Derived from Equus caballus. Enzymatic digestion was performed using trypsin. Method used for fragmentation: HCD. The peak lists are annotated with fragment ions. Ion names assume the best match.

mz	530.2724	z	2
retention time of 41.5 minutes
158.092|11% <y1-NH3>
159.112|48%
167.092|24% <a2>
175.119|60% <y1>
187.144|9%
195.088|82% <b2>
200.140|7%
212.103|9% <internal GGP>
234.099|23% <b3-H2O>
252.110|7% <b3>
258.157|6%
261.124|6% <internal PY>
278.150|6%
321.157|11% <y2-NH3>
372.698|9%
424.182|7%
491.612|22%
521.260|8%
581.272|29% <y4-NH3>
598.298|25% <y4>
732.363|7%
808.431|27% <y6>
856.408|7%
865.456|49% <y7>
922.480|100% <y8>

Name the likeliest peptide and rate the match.
HGGPLPYYR
Confidence in the match: near certain
Not ruled out: -

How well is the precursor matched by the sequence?
m/z calculated: 530.2722. Resulting error: +0.5 ppm.

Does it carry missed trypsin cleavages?
No.

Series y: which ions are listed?
y1, y4, y6, y7 and y8.

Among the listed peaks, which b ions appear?
b2 and b3.